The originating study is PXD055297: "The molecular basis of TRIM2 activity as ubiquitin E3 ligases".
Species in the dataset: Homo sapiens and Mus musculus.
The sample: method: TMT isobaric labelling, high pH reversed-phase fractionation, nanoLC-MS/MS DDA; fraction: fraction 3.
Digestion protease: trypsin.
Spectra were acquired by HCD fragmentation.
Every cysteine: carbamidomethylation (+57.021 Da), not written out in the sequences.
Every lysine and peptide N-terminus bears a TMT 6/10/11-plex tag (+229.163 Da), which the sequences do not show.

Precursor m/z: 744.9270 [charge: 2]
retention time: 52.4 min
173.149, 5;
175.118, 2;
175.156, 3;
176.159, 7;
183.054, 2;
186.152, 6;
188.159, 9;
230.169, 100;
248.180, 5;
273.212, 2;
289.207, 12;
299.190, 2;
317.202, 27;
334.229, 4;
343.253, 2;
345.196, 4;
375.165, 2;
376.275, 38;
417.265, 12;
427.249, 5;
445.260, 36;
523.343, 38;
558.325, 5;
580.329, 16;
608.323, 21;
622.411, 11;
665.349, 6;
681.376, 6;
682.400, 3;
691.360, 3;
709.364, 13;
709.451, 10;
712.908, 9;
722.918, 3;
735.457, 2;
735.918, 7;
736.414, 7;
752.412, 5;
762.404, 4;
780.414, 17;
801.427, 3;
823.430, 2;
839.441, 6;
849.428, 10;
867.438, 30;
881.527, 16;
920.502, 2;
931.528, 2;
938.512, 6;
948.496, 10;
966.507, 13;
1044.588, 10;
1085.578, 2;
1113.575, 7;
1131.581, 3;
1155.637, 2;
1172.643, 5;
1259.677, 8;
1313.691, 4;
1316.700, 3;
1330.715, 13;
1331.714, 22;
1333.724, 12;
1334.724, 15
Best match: SQYTASVFK
Estimated confidence: 0.99
Other possibilities: none
Mods: only the fixed ones; Chemical formula: C63[13C]8H111N13[15N]2O19; Precursor error: +0.3 ppm; Backbone bonds with an ion: 8 of 8; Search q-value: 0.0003; Measured neutral mass: 1487.839 Da; Termini: one end was not made by the enzyme
Ions assigned:
173.149, 5 "?";
175.118, 2 "?";
175.156, 3 "?";
176.159, 7 "?";
183.054, 2 "?";
186.152, 6 "?";
188.159, 9 "?";
230.169, 100 "whole tag";
248.180, 5 "?";
273.212, 2 "?";
289.207, 12 "a(1)";
299.190, 2 "?";
317.202, 27 "b(1)";
334.229, 4 "?";
343.253, 2 "?";
345.196, 4 "?";
375.165, 2 "?";
376.275, 38 "y(1)";
417.265, 12 "a(2)";
427.249, 5 "b(2)-H2O";
445.260, 36 "b(2)";
523.343, 38 "y(2)";
558.325, 5 "?";
580.329, 16 "a(3)";
608.323, 21 "b(3)";
622.411, 11 "y(3)";
665.349, 6 "?";
681.376, 6 "a(4)";
682.400, 3 "?";
691.360, 3 "b(4)-H2O";
709.364, 13 "b(4)";
709.451, 10 "?";
712.908, 9 "?";
722.918, 3 "?";
735.457, 2 "?";
735.918, 7 "parent-H2O(2+)";
736.414, 7 "parent-NH3(2+)";
752.412, 5 "a(5)";
762.404, 4 "b(5)-H2O";
780.414, 17 "b(5)";
801.427, 3 "?";
823.430, 2 "?";
839.441, 6 "a(6)";
849.428, 10 "b(6)-H2O";
867.438, 30 "b(6)";
881.527, 16 "y(6)";
920.502, 2 "?";
931.528, 2 "?";
938.512, 6 "a(7)";
948.496, 10 "b(7)-H2O";
966.507, 13 "b(7)";
1044.588, 10 "y(7)";
1085.578, 2 "a(8)";
1113.575, 7 "b(8)";
1131.581, 3 "?";
1155.637, 2 "?";
1172.643, 5 "y(8)";
1259.677, 8 "?";
1313.691, 4 "?";
1316.700, 3 "?";
1330.715, 13 "?";
1331.714, 22 "?";
1333.724, 12 "?";
1334.724, 15 "?"